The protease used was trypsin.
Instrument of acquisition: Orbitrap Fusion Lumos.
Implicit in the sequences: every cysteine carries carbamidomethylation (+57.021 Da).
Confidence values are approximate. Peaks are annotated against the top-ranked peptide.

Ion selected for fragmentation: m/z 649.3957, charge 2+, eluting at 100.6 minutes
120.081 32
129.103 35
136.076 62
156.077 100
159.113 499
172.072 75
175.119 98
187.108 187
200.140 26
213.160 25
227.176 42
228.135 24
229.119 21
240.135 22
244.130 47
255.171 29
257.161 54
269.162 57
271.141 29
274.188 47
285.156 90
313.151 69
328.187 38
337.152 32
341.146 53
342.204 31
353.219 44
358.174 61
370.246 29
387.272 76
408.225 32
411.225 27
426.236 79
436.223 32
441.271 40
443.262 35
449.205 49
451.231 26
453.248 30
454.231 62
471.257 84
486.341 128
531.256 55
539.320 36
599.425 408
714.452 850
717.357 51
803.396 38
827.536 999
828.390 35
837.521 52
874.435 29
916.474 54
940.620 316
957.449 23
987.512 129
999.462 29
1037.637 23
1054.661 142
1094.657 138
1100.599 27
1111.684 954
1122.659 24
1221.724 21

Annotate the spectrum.
y1+ (175.119), y2+ (274.188), y3+ (387.272), y4+ (486.341), y5+ (599.425), y6+ (714.452), y7+ (827.536), y8+ (940.620), y9+ (1054.661), y10+ (1111.684), b2+ (187.108), b3+ (244.130), b4+ (358.174), b5+ (471.257), y2-NH3+ (257.161), y3-NH3+ (370.246), y9-NH3+ (1037.637), y10-NH3+ (1094.657), b4-NH3+ (341.146), b5-H2O+ (453.248), b5-NH3+ (454.231), a2+ (159.113), a5+ (443.262), internal-GN (172.072), internal-NL-CO (200.140), internal-IV (213.160), internal-LI (227.176), internal-NL (228.135), internal-ID (229.119), internal-VGN (271.141), internal-GNL (285.156), internal-DIV (328.187), internal-LID (342.204), internal-IDIV (441.271)

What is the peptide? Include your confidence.
SVGNLIDIVIVR (very strong, 99%)
Likely co-fragmented peptide: LGYDKPELALQSVFDIH (3+, m/z 649.01): y1+ (156.077), y2+ (269.162), b4+ (449.205), y4+ (531.256), y6+ (717.357), b7+ (803.396), b8+ (916.474), b9+ (987.512), b10+ (1100.599)